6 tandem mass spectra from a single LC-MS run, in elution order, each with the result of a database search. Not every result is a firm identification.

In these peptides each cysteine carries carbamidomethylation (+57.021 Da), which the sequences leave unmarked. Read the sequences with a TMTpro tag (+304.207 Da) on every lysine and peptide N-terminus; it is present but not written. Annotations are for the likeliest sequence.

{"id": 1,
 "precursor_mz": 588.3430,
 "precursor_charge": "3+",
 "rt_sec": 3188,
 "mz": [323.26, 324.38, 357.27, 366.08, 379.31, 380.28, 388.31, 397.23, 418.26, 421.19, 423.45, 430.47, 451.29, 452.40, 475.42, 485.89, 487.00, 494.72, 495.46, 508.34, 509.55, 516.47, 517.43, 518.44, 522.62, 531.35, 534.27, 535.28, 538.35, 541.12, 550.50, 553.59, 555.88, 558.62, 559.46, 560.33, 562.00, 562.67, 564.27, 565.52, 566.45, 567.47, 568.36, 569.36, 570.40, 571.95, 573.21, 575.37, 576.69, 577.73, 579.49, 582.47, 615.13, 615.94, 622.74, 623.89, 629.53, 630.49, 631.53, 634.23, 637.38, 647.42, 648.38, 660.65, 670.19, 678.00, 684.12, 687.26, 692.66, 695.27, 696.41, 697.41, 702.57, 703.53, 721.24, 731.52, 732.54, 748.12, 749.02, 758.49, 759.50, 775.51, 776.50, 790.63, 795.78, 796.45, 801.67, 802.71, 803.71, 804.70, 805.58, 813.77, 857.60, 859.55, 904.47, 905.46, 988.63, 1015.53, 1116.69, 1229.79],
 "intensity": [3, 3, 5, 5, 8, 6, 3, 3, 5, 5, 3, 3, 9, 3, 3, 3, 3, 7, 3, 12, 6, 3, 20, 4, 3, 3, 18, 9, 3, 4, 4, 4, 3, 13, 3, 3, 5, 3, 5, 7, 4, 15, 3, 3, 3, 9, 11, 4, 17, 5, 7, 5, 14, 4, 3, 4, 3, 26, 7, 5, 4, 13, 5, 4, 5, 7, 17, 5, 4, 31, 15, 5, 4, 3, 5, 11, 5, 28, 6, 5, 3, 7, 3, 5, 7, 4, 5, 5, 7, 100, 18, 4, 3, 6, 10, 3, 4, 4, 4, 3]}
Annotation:
* 397.23 = y3
* 534.27 = y4
* 647.42 = y5
* 775.51 = y6
* 904.47 = y7
* 567.47 = y9++
* 623.89 = y10++
* 418.26 = b1
* 517.43 = b2
* 630.49 = b3
* 731.52 = b4
* 859.55 = b5
* 988.63 = b6
* 1116.69 = b7
* 1229.79 = b8
* 684.12 = b9++
* 748.12 = b10++
* 804.70 = b11++
* 518.44 = b2 13C
* 631.53 = b3 13C
* 648.38 = y5 13C
* 732.54 = b4 13C
* 776.50 = y6 13C
* 905.46 = y7 13C
Sequence: LVLTQEQLHQLH [99%]
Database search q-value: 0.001
Peptide ends: one end was not made by the enzyme
Residues the ladder does not order: none

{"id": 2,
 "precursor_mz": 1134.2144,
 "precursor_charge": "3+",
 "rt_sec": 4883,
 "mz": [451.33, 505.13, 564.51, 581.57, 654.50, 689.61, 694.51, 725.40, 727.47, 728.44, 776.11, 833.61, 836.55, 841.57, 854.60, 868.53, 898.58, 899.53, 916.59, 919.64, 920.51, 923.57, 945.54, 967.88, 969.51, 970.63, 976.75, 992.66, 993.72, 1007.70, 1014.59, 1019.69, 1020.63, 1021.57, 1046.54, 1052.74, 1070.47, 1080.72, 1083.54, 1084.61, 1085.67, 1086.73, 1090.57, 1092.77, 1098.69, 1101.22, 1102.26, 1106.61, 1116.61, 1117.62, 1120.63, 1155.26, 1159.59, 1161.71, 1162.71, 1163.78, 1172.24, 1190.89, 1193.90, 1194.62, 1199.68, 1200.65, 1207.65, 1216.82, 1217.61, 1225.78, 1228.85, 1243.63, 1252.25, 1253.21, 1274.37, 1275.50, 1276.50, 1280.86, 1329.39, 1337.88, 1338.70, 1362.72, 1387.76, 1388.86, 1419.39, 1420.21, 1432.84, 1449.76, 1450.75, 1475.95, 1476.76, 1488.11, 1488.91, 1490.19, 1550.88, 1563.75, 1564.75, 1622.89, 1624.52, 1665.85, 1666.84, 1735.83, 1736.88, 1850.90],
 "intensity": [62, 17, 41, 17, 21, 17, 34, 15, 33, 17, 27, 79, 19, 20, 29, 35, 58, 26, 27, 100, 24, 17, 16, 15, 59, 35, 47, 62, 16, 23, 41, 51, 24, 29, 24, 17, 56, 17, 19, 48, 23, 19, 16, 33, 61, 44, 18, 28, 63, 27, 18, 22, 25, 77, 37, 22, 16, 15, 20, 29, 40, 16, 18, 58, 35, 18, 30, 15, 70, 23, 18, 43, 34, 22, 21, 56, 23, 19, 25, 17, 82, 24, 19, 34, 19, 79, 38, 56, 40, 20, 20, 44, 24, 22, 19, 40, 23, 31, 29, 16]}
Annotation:
* 451.33 = y1
* 564.51 = y2
* 727.47 = y3
* 841.57 = y4
* 898.58 = y5
* 969.51 = y6
* 1084.61 = y7
* 1199.68 = y8
* 1362.72 = y9
* 1449.76 = y10
* 725.40 = y10++
* 1563.75 = y11
* 1735.83 = y13
* 868.53 = y13++
* 1850.90 = y14
* 1007.70 = y15++
* 1120.63 = y17++
* 1274.37 = y19++
* 654.50 = b3
* 854.60 = b5
* 1014.59 = b6
* 1161.71 = b7
* 581.57 = b7++
* 1387.76 = b9
* 694.51 = b9++
* 1550.88 = b10
* 776.11 = b10++
* 1665.85 = b11
* 833.61 = b11++
* 919.64 = b13++
* 976.75 = b14++
* 1216.82 = b18++
* 1252.25 = b19++
* 1280.86 = b20++
* 1337.88 = b21++
* 1419.39 = b22++
* 1475.95 = b23++
* 1490.19 = y23-H2O++
* 836.55 = b5-H2O
* 1207.65 = b18-H2O++
* 728.44 = y3 13C
* 899.53 = y5 13C
* 970.63 = y6 13C
* 1085.67 = y7 13C
* 1162.71 = b7 13C
* 1200.65 = y8 13C
* 1388.86 = b9 13C
* 1450.75 = y10 13C
* 1564.75 = y11 13C
* 1666.84 = b11 13C
* 1736.88 = y13 13C
Sequence: VHLSICFPEYDGN[+0.9840]NSYDDAGNYIK [70%]; or VHLSICFPEYDGNN[+0.9840]SYDDAGNYIK [25%]

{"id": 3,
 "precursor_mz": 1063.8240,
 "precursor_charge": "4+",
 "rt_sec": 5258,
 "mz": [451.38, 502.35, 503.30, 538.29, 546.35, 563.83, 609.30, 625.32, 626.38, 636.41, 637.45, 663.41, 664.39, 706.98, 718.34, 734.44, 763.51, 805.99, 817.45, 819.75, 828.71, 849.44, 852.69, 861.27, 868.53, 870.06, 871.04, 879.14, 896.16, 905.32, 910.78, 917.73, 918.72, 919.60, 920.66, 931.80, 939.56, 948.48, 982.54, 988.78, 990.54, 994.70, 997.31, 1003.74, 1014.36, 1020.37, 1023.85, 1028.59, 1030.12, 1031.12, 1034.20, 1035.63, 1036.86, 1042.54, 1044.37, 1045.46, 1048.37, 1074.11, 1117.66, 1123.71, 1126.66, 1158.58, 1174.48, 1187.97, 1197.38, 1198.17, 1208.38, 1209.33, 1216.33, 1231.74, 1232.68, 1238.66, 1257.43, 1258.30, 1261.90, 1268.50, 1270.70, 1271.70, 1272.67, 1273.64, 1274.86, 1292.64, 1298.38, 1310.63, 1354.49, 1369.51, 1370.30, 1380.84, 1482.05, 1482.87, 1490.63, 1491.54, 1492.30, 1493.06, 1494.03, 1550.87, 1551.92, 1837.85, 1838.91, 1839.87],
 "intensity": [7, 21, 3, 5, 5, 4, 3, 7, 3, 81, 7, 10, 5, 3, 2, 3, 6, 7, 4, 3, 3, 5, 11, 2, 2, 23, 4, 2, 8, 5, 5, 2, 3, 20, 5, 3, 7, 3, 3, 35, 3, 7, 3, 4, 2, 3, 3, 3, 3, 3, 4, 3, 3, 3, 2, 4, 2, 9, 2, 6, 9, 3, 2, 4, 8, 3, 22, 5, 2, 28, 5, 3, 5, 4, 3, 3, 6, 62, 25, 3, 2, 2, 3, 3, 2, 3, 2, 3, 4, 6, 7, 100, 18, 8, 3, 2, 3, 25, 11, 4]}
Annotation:
* 451.38 = y1
* 663.41 = y3
* 734.44 = y4
* 849.44 = y5
* 948.48 = y6
* 1174.48 = y8
* 1271.70 = y9
* 636.41 = y9++
* 852.69 = y10++
* 1208.38 = y17++
* 546.35 = b2
* 870.06 = b13++
* 1837.85 = b14
* 919.60 = b14++
* 1074.11 = b17++
* 1231.74 = b20++
* 1491.54 = b22++
* 664.39 = y3 13C
* 1272.67 = y9 13C
* 1838.91 = b14 13C
Sequence: LQPFNSSEDSTN[+0.9840]LVPLVVESSKPPEVDAPDK [40%]; or LQPFN[+0.9840]SSEDSTNLVPLVVESSKPPEVDAPDK [40%]

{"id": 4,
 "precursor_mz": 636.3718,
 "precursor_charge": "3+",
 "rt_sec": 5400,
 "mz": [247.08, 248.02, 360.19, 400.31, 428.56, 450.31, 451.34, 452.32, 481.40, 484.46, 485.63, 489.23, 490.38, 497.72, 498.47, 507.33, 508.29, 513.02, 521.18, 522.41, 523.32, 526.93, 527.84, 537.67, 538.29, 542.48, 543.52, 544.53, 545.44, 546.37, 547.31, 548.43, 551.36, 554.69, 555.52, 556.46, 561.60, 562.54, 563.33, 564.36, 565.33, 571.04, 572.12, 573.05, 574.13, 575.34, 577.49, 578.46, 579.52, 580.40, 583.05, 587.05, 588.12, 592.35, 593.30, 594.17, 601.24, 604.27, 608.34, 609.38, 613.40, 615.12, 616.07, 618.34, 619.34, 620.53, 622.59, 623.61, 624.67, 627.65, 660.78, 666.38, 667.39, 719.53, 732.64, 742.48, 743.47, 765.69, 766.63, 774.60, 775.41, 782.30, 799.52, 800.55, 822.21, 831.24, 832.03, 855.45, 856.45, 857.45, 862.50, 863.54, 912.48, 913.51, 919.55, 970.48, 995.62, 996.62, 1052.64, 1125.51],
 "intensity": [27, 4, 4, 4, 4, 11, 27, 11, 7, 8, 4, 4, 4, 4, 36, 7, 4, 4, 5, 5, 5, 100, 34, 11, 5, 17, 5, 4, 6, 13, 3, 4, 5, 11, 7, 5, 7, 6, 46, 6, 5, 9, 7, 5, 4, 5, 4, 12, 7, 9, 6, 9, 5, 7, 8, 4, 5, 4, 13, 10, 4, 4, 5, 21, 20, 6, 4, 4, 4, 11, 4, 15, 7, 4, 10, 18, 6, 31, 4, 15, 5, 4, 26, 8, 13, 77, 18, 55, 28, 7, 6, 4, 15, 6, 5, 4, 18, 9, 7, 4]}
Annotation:
* 247.08 = y2
* 360.19 = y3
* 855.45 = y8
* 912.48 = y9
* 546.37 = b3
* 742.48 = b5
* 799.52 = b6
* 995.62 = b8
* 498.47 = b8++
* 1052.64 = b9
* 526.93 = b9++
* 774.60 = b14++
* 831.24 = b15++
* 765.69 = b14-H2O++
* 822.21 = b15-H2O++
* 547.31 = b3 13C
* 743.47 = b5 13C
* 800.55 = b6 13C
* 856.45 = y8 13C
* 913.51 = y9 13C
* 996.62 = b8 13C
Sequence: VAAPVGPVGPTPTVLPM [90%]
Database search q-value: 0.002
Peptide ends: one end was not made by the enzyme
Residues the ladder does not order: V1-A3, P4-V5, P7-V8, P10-V14, P16-M17

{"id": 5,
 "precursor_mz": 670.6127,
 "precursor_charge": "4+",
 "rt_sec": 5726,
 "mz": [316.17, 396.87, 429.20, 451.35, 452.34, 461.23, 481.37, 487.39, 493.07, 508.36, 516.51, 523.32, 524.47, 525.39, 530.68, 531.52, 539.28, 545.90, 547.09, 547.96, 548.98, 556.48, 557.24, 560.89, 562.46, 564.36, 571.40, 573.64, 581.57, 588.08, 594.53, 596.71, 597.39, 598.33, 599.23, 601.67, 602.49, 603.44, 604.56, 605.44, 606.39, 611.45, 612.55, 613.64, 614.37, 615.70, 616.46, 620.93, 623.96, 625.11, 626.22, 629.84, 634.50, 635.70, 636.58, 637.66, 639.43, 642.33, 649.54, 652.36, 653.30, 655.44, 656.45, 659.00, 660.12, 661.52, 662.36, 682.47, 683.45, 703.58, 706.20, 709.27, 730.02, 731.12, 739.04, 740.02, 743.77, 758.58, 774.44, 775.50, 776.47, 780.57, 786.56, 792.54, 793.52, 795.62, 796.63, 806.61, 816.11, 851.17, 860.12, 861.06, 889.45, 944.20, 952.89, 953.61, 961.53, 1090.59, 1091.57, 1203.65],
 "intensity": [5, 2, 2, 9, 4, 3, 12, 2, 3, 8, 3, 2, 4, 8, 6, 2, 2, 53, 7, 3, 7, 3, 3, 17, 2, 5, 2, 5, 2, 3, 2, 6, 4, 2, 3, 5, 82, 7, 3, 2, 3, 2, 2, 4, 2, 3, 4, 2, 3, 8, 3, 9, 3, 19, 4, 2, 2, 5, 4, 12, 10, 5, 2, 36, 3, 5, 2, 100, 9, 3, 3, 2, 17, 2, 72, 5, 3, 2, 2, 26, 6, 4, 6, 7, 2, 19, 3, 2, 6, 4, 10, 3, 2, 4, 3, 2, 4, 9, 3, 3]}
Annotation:
* 451.35 = y1
* 508.36 = y2
* 655.44 = y3
* 792.54 = y4
* 525.39 = y6++
* 560.89 = y7++
* 682.47 = y9++
* 739.04 = y10++
* 795.62 = y11++
* 860.12 = y12++
* 635.70 = y13+++
* 775.50 = b4
* 961.53 = b5
* 481.37 = b5++
* 1090.59 = b6
* 545.90 = b6++
* 1203.65 = b7
* 602.49 = b7++
* 659.00 = b8++
* 774.44 = y4-H2O
* 730.02 = y10-H2O++
* 656.45 = y3 13C
* 776.47 = b4 13C
* 793.52 = y4 13C
* 1091.57 = b6 13C
Sequence: EDLIWELLN[+0.9840]QAQEHFGK [75%]; or EDLIWELLNQ[+0.9840]AQEHFGK [20%]

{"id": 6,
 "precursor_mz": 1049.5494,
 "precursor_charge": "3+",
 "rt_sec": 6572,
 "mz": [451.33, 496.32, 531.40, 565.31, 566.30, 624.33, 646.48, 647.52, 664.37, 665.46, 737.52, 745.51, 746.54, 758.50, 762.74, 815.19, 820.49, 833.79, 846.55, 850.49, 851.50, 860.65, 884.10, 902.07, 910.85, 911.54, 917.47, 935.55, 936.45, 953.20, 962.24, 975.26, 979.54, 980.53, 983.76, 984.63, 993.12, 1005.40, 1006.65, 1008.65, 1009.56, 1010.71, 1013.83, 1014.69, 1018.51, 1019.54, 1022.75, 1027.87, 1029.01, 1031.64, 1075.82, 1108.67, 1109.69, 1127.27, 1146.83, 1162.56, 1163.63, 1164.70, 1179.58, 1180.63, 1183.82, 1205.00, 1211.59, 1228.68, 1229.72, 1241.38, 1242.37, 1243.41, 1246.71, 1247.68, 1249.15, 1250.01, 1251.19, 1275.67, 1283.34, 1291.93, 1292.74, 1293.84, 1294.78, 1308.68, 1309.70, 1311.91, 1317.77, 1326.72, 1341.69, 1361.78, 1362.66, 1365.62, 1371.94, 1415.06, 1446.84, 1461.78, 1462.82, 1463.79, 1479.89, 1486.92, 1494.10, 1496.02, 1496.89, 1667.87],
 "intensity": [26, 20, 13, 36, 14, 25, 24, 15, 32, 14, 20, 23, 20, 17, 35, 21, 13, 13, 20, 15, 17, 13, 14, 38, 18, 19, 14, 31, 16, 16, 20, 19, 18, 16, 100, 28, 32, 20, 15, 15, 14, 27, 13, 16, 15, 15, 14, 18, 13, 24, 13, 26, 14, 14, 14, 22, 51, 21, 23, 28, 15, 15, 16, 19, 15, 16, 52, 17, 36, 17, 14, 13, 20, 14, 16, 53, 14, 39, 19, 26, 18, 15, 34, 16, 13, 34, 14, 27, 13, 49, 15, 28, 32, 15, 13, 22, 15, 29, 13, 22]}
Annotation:
* 496.32 = y4
* 624.33 = y5
* 737.52 = y6
* 850.49 = y7
* 979.54 = y8
* 1108.67 = y9
* 1179.58 = y10
* 1667.87 = y14
* 884.10 = y15++
* 1027.87 = y18++
* 1251.19 = y22++
* 531.40 = b2
* 646.48 = b3
* 745.51 = b4
* 846.55 = b5
* 1006.65 = b6
* 1180.63 = b8
* 1293.84 = b9
* 1479.89 = b11
* 1361.78 = b22++
* 1486.92 = b24++
* 1275.67 = b9-H2O
* 1461.78 = b11-H2O
* 1162.56 = b8-H2O or y10-NH3
* 1308.68 = y11 or y23++
* 1109.69 = y9 13C
* 1294.78 = b9 13C
Sequence: LLDVTCSSLSVTQ[+0.9840]EEAEELLQALHR [55%]; or LLDVTCSSLSVTQEEAEELLQALHR selected as M+1 [35%]

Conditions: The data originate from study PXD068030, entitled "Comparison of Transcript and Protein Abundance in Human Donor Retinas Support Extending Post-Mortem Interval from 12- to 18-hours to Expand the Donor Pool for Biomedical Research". Source organism: Homo sapiens. Sample details: material: retina (macular punch inferior to fovea); mixed in multiplex: post-mortem interval 12 h and 18 h, 7 donors; fraction: high pH fraction 27% acetonitrile. Proteins were subjected to digestion with trypsin. The instrument in this experiment was Orbitrap Eclipse; ions were fragmented by CID. Fragment m/z values are accurate only to about 0.5.